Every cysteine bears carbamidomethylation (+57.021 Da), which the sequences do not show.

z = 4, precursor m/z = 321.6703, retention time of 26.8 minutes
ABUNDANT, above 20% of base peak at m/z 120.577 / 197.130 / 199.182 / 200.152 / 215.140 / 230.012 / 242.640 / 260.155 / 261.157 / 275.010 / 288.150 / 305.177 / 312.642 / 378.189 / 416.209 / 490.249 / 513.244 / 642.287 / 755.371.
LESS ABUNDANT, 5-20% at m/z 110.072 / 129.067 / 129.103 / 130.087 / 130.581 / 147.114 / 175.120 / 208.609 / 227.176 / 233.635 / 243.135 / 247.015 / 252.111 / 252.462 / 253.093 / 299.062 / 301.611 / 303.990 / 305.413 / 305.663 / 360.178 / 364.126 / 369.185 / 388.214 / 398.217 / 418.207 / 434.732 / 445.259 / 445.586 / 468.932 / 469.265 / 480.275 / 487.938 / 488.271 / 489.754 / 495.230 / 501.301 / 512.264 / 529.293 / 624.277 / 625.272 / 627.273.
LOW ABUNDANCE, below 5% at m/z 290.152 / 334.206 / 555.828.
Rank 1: RMQILEDHNK (99%)
PTMs: none
Precursor mass error: +5.4 ppm
Bond coverage: 8 of 9
Observed mass: 1282.652 Da
Marked peaks: imm H 110.072 | y(1)-H2O+ 129.103 | y(1)-NH3+ 130.087 | y(1)+ 147.114 | int IL-CO 199.182 | b(3)++ 208.609 | int LE-CO 215.140 | int IL 227.176 | int LE 243.135 | int HN 252.111 | y(6)+++ 252.462 | int DH 253.093 | a(2)+ 260.155 | y(2)+ 261.157 | b(2)+ 288.150 | y(5)-H2O++ 312.642 | y(6)-H2O++ 369.185 | y(6)++ 378.189 | a(3)+ 388.214 | y(3)+ 398.217 | b(3)+ 416.209 | y(7)++ 434.732 | y(8)-H2O++ 489.754 | y(8)-NH3++ 490.249 | y(4)-H2O+ 495.230 | a(4)+ 501.301 | y(4)+ 513.244 | b(4)+ 529.293 | y(5)-H2O+ 624.277 | y(5)+ 642.287 | y(6)+ 755.371

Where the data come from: Species sampled: Homo sapiens. Precursor fragmentation: HCD.